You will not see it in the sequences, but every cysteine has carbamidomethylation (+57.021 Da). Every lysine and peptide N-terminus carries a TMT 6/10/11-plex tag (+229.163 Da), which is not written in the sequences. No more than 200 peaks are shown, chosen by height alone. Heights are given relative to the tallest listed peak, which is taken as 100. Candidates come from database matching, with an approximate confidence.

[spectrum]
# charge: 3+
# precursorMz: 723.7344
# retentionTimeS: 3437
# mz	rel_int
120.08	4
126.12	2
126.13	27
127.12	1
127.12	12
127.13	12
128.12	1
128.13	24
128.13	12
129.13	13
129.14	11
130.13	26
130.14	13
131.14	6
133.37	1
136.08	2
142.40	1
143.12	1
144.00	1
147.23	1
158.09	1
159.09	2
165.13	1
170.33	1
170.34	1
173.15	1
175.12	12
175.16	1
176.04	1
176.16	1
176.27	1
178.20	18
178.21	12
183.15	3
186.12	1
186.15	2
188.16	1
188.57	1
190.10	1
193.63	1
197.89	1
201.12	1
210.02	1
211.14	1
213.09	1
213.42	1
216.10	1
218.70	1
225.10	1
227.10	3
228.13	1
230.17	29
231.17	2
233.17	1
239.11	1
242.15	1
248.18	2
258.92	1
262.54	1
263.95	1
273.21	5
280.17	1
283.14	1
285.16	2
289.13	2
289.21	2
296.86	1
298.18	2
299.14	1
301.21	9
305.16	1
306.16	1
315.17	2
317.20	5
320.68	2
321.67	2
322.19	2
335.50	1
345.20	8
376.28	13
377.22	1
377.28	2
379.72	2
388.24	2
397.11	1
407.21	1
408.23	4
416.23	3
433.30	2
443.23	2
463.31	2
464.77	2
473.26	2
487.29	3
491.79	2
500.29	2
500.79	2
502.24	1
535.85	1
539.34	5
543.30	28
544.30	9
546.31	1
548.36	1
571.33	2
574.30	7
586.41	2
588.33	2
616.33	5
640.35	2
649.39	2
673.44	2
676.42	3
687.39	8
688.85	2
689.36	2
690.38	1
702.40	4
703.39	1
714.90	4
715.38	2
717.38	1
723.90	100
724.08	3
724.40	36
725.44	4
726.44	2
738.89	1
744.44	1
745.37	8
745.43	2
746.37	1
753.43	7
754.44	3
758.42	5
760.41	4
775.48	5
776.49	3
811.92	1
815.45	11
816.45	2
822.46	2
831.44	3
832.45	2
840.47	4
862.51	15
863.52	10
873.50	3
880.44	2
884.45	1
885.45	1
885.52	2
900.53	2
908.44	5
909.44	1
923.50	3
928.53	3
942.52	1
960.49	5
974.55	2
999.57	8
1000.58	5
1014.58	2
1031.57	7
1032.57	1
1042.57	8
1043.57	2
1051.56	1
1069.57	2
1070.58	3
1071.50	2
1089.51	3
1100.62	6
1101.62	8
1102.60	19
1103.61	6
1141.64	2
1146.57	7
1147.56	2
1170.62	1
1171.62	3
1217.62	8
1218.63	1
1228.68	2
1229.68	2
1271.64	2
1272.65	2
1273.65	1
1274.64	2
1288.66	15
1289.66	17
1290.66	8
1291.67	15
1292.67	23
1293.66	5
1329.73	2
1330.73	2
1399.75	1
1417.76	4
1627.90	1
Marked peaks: 120.08 (imm. F), 126.12 (tag reporter), 126.13 (tag reporter), 127.12 (tag reporter), 127.12 (tag reporter), 127.13 (tag reporter), 128.12 (tag reporter), 128.13 (tag reporter), 128.13 (tag reporter), 129.13 (tag reporter), 129.14 (tag reporter), 130.13 (tag reporter), 130.14 (tag reporter), 131.14 (tag reporter), 158.09 (y(1)-NH3), 175.12 (y(1)), 230.17 (intact tag), 231.17 (intact tag+i), 280.17 (int PIS-H2O), 289.21 (a(1)), 298.18 (int PIS), 305.16 (y(2)-NH3), 315.17 (int SVQ), 317.20 (b(1)), 322.19 (y(2)), 500.29 (y(8)^2), 500.79 (y(8)^2+i), 543.30 (b(3)), 544.30 (b(3)+i), 548.36 (y(4)), 640.35 (b(4)), 676.42 (y(5)), 688.85 (b(11)-H2O^2), 725.44 (a(5)), 726.44 (a(5)+i), 753.43 (b(5)), 754.44 (b(5)+i), 775.48 (y(6)), 776.49 (y(6)+i), 822.46 (b(6)-H2O), 840.47 (b(6)), 862.51 (y(7)), 863.52 (y(7)+i), 923.50 (b(7)-H2O), 999.57 (y(8)), 1000.58 (y(8)+i), 1051.56 (b(8)-H2O), 1069.57 (b(8)), 1070.58 (b(8)+i), 1100.62 (y(9)), 1101.62 (y(9)+i), 1170.62 (b(9)), 1228.68 (y(10)), 1229.68 (y(10)+i), 1329.73 (y(11)), 1330.73 (y(11)+i)
Rank 1: SPEPISTQTHSVQILFR
Assignment confidence: 0.99
Mods: only the fixed ones
Calculated mass: 2168.1793 Da
Matched intensity: 39%
Backbone bonds with an ion: 14 of 16
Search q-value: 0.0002
Neutral mass: 2168.181 Da
Likely interfering peptide: AWEEYYK (2+, m/z 723.89): 376.28 (y(1)), 487.29 (b(2)), 539.34 (y(2)), 616.33 (b(3)), 702.40 (y(3)), 745.37 (b(4)), 831.44 (y(4)), 908.44 (b(5)), 960.49 (y(5)), 1071.50 (b(6)), 1146.57 (y(6))

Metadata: The biological material was derived from Mus musculus. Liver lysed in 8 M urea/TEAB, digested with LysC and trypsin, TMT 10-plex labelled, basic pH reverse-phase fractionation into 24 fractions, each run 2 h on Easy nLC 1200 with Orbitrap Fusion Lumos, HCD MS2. Sample conditions: run type: fraction series; material: liver; genotype: Hlcs floxed; time: 24 h fasted; tmt mix: eGFP-injected control and iCre-injected Hlcs liver knockout; fraction: 4. Digestion of the proteins employed trypsin. Spectra were acquired by HCD fragmentation; the instrument was Orbitrap Fusion Lumos.